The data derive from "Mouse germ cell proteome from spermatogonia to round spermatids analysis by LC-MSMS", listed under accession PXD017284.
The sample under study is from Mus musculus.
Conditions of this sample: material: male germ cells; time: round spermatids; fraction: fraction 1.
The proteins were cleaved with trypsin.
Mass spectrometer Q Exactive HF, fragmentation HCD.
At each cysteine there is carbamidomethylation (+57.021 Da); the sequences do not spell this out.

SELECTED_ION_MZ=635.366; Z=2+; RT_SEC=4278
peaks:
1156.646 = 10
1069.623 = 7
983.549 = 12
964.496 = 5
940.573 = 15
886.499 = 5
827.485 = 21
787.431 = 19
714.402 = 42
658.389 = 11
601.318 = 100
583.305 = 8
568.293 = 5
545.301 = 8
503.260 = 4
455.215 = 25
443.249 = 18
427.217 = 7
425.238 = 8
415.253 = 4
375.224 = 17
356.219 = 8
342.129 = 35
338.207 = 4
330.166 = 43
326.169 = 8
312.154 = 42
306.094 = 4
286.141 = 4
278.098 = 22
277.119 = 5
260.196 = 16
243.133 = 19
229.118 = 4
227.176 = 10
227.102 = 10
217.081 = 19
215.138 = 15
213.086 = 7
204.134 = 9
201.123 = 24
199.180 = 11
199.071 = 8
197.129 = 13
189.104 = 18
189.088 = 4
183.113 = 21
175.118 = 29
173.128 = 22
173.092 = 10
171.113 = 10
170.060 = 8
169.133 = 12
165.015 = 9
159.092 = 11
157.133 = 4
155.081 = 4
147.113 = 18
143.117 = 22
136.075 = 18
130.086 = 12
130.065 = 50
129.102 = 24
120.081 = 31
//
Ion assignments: 147.113 [y1 +K]; 260.196 [y2 +L]; 375.224 [y3 +D]; 601.318 [y5 +PE]; 714.402 [y6 +L]; 827.485 [y7 +L]; 940.573 [y8 +L]; 1069.623 [y9 +E]; 1156.646 [y10 +S]; 201.123 [b2 +IS]; 330.166 [b3 +E]; 443.249 [b4 +L]; 129.102 [y1-H2O]; 130.086 [y1-NH3]; 583.305 [y5-H2O]; 183.113 [b2-H2O]; 312.154 [b3-H2O]; 425.238 [b4-H2O]; 173.128 [a2]; 415.253 [a4]; 189.088 [int SE-CO]; 199.071 [int SE-H2O]; 199.180 [int LL-CO]; 215.138 [int EL-CO]; 217.081 [int SE]; 227.102 [int PE]; 227.176 [int LL]; 229.118 [int DL]; 243.133 [int EL]; 338.207 [int ELL-H2O]; 342.129 [int PED]; 356.219 [int ELL]; 455.215 [int LPED]
Candidates:
1. ISELLLPEDLK | confident
Modified residues: none | Calculated monoisotopic mass: 1268.7228 Da | Bonds covered: 9 of 10 | Source protein: Ankyrin repeat and SOCS box protein 9 (Asb9, Q91ZT8) | Residues: 274-284 | Species: Mus musculus | Neutral mass: 1268.717 Da | Residues whose order the peaks leave open: P7-E8
Looks chimeric with: GLDPVEILQER/2 at m/z 634.84, with 171.113 [b2]; 175.118 [y1]; 286.141 [b3]; 545.301 [y4]; 658.389 [y5]; 787.431 [y6]; 886.499 [y7]; 983.549 [y8]